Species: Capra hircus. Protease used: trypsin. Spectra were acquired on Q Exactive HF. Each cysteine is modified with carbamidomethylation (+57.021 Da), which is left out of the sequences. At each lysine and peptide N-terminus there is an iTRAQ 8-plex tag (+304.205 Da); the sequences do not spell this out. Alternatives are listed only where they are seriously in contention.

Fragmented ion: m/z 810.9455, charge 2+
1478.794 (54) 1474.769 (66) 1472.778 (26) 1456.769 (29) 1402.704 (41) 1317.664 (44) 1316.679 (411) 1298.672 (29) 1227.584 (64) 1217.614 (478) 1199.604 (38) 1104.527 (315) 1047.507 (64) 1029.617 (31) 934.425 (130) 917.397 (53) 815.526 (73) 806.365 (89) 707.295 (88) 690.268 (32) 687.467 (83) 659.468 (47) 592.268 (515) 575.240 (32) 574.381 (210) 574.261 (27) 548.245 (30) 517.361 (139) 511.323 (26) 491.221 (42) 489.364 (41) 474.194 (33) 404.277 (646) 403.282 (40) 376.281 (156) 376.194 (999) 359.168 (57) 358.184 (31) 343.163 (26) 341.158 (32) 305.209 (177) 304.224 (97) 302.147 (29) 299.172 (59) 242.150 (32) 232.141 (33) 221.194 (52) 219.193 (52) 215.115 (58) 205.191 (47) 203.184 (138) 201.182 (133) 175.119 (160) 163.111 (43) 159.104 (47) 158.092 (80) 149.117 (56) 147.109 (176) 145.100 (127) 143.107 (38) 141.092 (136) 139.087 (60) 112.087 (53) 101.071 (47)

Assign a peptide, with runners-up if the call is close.
VLGIQVDTDGSGR - 99%

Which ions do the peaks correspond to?
175.12 is y1 | 232.14 is y2 | 376.19 is y4 | 491.22 is y5 | 592.27 is y6 | 707.30 is y7 | 806.37 is y8 | 934.43 is y9 | 1047.51 is y10 | 1104.53 is y11 | 1217.61 is y12 | 404.28 is b1 | 517.36 is b2 | 574.38 is b3 | 687.47 is b4 | 815.53 is b5 | 1029.62 is b7 | 158.09 is y1-NH3 | 215.12 is y2-NH3 | 302.15 is y3-NH3 | 358.18 is y4-H2O | 359.17 is y4-NH3 | 474.19 is y5-NH3 | 574.26 is y6-H2O | 575.24 is y6-NH3 | 690.27 is y7-NH3 | 917.40 is y9-NH3 | 1199.60 is y12-H2O | 376.28 is a1 | 489.36 is a2 | 242.15 is internal IQ | 299.17 is internal GIQ | 343.16 is internal QVD | 101.07 is Q immonium | 112.09 is R-NH3 immonium

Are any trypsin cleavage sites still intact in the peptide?
Zero.

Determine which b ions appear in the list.
b1, b2, b3, b4, b5 and b7.

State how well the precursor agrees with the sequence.
Theoretical m/z 810.9466; mass error -1.3 ppm.